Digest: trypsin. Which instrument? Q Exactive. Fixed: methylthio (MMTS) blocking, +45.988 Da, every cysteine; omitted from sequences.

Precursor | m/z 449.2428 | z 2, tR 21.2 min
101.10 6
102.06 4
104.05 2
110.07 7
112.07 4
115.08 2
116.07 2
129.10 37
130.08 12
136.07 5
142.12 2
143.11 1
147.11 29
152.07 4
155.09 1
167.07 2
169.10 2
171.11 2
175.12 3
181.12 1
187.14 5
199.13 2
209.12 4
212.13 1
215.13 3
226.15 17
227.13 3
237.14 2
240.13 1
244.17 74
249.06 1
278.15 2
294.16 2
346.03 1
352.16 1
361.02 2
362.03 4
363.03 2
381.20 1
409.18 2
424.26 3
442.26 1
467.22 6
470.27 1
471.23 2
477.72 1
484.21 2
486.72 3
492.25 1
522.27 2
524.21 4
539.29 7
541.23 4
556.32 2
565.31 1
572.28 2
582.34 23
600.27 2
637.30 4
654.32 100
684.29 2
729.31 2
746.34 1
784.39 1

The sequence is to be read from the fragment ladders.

The precursor at m/z 449.2428 with charge 2+ has a neutral mass of 896.471 Da.

The y ions, taken from the C-terminus, build up from water plus a proton (19.018):
y1 147.11: +128.09 = K
y2 244.17: +97.06 = P
y? 784.39: +540.22 = an unread stretch
Between the last y ion and the whole peptide (MH+): 113.09 = L/I

b series from the N-terminal end, starting value H+ (1.007):
b2 171.11: +170.10 = a gap that could be A + V, or G + L/I
b4 424.26: +253.15 = a gap that could be P + R
b5 539.29: +115.03 = D
b6 654.32: +115.03 = D
Whole peptide (MH+, less water) minus the last b ion: 225.15 = a gap that could be K + P

Between the cleavages of b 171.11 and y 784.39, by the precursor mass: 57.01 = G

These steps get as far as LG[253.15 Da]DDPK, leaving the gaps open. Leu and Ile weigh the same, so both are written L.

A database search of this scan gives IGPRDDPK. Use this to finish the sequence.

253.15 = PR (calculated 253.154)
Peptide mass: 896.472 Da (calculated).

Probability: 99%
What each peak is: 147.11 y_1; 244.17 y_2; 784.39 y_7; 171.11 b_2; 424.26 b_4; 539.29 b_5; 654.32 b_6; 129.10 y_1-H2O; 522.27 b_5-NH3; 637.30 b_6-NH3; 484.21 int(PRDD)